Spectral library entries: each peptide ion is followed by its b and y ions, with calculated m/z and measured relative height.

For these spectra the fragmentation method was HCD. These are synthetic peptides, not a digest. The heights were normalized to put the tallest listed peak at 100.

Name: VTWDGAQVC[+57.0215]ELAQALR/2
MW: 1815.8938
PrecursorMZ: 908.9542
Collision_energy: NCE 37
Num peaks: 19
175.119 36 y1
201.123 16 b2
288.203 13 y2
359.240 22 y3
487.299 20 y4
502.230 6 b4
558.336 35 y5
559.251 2 b5
630.288 5 b6
671.420 35 y6
758.347 4 b7
800.462 24 y7
960.493 100 y8
1059.562 68 y9
1187.620 46 y10
1258.657 19 y11
1315.679 50 y12
1430.706 41 y13
1616.785 6 y14

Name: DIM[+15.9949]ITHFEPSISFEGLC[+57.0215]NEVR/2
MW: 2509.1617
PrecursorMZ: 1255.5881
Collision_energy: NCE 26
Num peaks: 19
175.119 18 y1
274.187 18 y2
376.154 29 b3
489.238 12 b4
590.285 18 b5
677.304 12 y5
727.344 29 b6
847.409 29 y7
874.413 47 b7
960.949 41 y16++
976.452 6 y8
1003.455 100 b8
1011.473 35 y17++
1068.015 6 y18++
1123.520 6 y9
1141.533 12 y19++
1198.075 18 y20++
1210.552 24 y10
1507.721 24 y13

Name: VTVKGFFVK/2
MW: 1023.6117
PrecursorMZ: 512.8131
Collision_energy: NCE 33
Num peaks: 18
147.113 82 y1
201.123 59 b2
246.181 25 y2
363.221 23 y6++
390.226 1 b7++
393.250 15 y3
412.755 35 y7++
428.287 2 b4
463.279 100 y8++
485.308 3 b5
540.318 7 y4
597.340 92 y5
632.377 15 b6
725.434 97 y6
779.445 38 b7
824.503 83 y7
878.513 12 b8
925.551 33 y8

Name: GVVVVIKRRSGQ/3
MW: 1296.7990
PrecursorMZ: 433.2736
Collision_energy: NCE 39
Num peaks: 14
157.097 26 b2
256.166 14 b3
302.170 3 y5++
355.234 1 b4
366.217 9 y6++
422.759 33 y7++
447.231 16 y4
472.293 91 y8++
521.828 100 y9++
571.362 85 y10++
603.332 1 y5
731.427 2 y6
844.511 2 y7
943.580 2 y8

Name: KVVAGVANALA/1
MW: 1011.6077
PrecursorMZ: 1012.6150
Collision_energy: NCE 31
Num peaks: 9
327.239 21 b3
398.276 30 b4
455.298 38 b5
554.366 95 b6
615.346 11 y7
625.403 82 b7
739.446 54 b8
810.483 100 b9
923.567 94 b10

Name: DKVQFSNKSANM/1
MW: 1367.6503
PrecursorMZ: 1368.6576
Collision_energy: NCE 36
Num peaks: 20
244.129 30 b2
264.101 5 y2
335.138 2 y3
343.198 34 b3
422.170 2 y4
471.256 41 b4
550.265 59 y5
618.325 59 b5
664.308 49 y6
705.357 42 b6
751.340 64 y7
819.400 49 b7
898.409 55 y8
947.495 100 b8
1026.467 24 y9
1034.526 35 b9
1105.564 41 b10
1125.536 14 y10
1219.607 47 b11
1253.631 16 y11

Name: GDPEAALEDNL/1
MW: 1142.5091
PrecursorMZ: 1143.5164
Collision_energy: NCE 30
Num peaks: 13
246.145 3 y2
270.108 2 b3
361.172 4 y3
399.151 9 b4
470.188 33 b5
490.214 3 y4
541.225 100 b6
603.298 6 y5
654.309 53 b7
783.352 23 b8
898.379 4 b9
971.468 8 y9
1012.422 3 b10

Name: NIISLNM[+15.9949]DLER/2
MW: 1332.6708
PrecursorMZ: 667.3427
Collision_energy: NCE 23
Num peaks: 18
175.119 4 y1
228.134 70 b2
304.162 3 y2
341.218 35 b3
417.246 2 y3
428.250 8 b4
453.721 4 y7++
497.237 4 y8++
532.273 4 y4
541.334 1 b5
553.779 66 y9++
610.321 3 y10++
655.377 1 b6
679.308 5 y5
793.351 29 y6
906.435 17 y7
993.467 100 y8
1106.551 73 y9

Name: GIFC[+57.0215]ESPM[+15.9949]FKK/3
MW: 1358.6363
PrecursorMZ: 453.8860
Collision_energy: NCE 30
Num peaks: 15
147.113 30 y1
171.113 39 b2
275.208 12 y2
318.181 2 b3
333.686 16 y5++
377.202 9 y6++
422.276 15 y3
441.723 7 y7++
521.738 100 y8++
569.312 8 y4
595.273 73 y9++
666.364 50 y5
753.396 54 y6
882.439 74 y7
1042.470 14 y8

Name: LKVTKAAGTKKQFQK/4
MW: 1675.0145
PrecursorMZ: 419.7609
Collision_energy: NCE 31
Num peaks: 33
138.089 2 y2++
147.113 30 y1
242.186 20 b2
275.171 7 y2
285.702 4 b5++
321.221 5 b6++
339.700 8 y5++
341.255 10 b3
345.870 6 y9+++
356.739 1 b7++
369.549 6 y10+++
403.748 7 y6++
412.247 14 y11+++
422.240 12 y3
442.302 5 b4
445.930 30 y12+++
454.272 9 y7++
478.952 100 y13+++
482.782 44 y8++
510.644 10 b14+++
518.301 64 y9++
521.651 83 y14+++
550.298 16 y4
553.819 84 y10++
570.397 4 b5
617.867 49 y11++
668.391 62 y12++
678.393 16 y5
717.925 19 y13++
806.488 4 y6
964.557 4 y8
1035.595 4 y9
1106.632 4 y10

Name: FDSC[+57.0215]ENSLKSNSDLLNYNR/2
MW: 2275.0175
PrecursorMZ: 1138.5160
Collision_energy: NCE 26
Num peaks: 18
452.225 6 y3
566.268 6 y4
679.352 7 y5
792.436 18 y6
819.416 9 y14++
953.367 8 b8
963.952 12 y16++
994.495 7 y8
1007.468 100 y17++
1108.538 10 y9
1195.570 42 y10
1282.537 5 b11
1323.665 24 y11
1436.749 8 y12
1484.596 10 b13
1523.781 7 y13
1637.824 5 y14
1710.764 7 b15

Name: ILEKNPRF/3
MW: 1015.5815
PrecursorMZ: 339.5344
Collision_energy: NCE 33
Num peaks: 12
166.086 3 y1
210.124 4 y3++
227.175 4 b2
267.145 2 y4++
322.187 10 y2
331.193 11 y5++
395.714 3 y6++
419.240 100 y3
452.256 3 y7++
533.283 82 y4
661.378 69 y5
790.421 39 y6

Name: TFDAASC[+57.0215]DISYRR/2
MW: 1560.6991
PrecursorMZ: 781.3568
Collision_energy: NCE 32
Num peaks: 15
175.119 23 y1
249.123 12 b2
364.150 25 b3
435.187 10 b4
506.225 5 b5
528.748 6 y8++
581.315 4 y4
599.785 100 y10++
657.299 13 y11++
694.399 24 y5
730.833 3 y12++
809.426 3 y6
868.314 4 b8
1056.489 4 y8
1387.595 6 b12